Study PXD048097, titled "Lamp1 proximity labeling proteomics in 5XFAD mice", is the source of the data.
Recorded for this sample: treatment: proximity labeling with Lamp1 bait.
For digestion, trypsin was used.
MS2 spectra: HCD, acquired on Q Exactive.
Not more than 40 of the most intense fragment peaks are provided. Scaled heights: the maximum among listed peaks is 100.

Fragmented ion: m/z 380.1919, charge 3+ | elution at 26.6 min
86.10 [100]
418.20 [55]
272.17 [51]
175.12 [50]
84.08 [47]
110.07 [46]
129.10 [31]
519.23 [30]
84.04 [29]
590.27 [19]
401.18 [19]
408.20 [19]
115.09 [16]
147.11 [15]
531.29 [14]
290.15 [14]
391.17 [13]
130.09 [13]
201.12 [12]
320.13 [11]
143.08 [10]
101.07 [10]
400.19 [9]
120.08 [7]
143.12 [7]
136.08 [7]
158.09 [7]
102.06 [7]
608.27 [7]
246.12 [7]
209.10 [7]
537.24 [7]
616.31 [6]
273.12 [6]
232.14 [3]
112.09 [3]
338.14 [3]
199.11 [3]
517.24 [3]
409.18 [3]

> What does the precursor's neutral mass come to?
Applying (m/z − 1.00728) × 3 yields 1137.554 Da.

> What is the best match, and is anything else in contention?
#1 EAHAQALQDR (high)

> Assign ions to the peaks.
175.12 is y1, 290.15 is y2, 418.20 is y3, 531.29 is y4, 338.14 is b3, 409.18 is b4, 537.24 is b5, 608.27 is b6, 158.09 is y1-NH3, 273.12 is y2-NH3, 400.19 is y3-H2O, 401.18 is y3-NH3, 320.13 is b3-H2O, 391.17 is b4-H2O, 519.23 is b5-H2O, 590.27 is b6-H2O, 102.06 is a1, 209.10 is int(AH), 408.20 is int(AHAQ), 84.04 is E-H2O immonium, 86.10 is L/I immonium, 101.07 is Q immonium, 110.07 is H immonium, 112.09 is R-NH3 immonium

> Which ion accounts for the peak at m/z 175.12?
Assignment for m/z 175.12: y1, i.e. the last residue (R), charge 1+.

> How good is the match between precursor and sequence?
Against the calculated m/z of 380.1915, the error is +1.0 ppm.

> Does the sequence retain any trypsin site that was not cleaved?
Missed sites: 0.

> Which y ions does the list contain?
y1, y2, y3 and y4.